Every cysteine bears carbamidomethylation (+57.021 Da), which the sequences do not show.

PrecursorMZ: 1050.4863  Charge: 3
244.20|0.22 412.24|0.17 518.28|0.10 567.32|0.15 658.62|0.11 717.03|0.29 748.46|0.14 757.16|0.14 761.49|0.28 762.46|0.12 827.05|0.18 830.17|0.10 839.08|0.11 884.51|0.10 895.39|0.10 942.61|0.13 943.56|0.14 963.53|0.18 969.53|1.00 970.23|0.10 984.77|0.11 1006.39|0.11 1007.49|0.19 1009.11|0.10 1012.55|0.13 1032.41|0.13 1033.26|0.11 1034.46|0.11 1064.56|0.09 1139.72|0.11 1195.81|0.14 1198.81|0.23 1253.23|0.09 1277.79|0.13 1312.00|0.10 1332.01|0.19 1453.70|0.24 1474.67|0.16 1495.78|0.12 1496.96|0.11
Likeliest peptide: DEPGEQVELKEEAEAPVEDGSQPPPPEPK plus a sodium ion in place of a proton (+21.982 Da), site not determined (0.40)
Ion assignments:
244.20	y2
567.32	y5
748.46	y14++
761.49	y7
762.46	y7 13C
969.53	y27+++ or a9
1312.00	y24++
1495.78	y14
1496.96	y14 13C

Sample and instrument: The biological source of the sample is Homo sapiens. The digest was prepared with trypsin. Setup: Orbitrap Fusion, HCD. Low-resolution MS/MS; allow 0.5 m/z on fragment masses.